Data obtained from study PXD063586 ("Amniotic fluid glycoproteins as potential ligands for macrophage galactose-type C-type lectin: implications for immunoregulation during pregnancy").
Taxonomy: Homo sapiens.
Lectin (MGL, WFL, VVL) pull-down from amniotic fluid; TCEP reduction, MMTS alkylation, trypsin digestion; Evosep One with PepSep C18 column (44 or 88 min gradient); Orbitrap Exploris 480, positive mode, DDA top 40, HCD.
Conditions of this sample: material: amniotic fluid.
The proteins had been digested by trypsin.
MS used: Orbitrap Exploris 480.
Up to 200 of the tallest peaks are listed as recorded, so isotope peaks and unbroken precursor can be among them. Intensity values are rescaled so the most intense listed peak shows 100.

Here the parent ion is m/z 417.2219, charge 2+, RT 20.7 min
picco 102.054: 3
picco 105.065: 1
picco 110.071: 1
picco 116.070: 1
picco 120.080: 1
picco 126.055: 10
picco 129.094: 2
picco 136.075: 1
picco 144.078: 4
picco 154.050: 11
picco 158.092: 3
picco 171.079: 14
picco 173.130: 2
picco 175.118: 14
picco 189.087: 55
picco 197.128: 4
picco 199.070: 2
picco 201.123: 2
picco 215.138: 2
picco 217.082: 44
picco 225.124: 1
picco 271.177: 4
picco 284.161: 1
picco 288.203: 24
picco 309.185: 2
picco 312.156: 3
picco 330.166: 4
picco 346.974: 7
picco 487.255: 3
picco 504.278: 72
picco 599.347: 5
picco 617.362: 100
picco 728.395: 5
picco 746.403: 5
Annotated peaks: 175.118 -> y1, 288.203 -> y2, 504.278 -> y4, 617.362 -> y5, 309.185 -> y5++, 746.403 -> y6, 217.082 -> b2, 330.166 -> b3, 158.092 -> y1-NH3, 271.177 -> y2-NH3, 487.255 -> y4-NH3, 599.347 -> y5-H2O, 728.395 -> y6-H2O, 199.070 -> b2-H2O, 312.156 -> b3-H2O, 189.087 -> a2, 173.130 -> IS-CO internal, 201.123 -> IS internal, 102.054 -> E immonium
Sequences that fit:
1) SEISELR (prob. 60%)
2) SEITDLR (prob. 40%)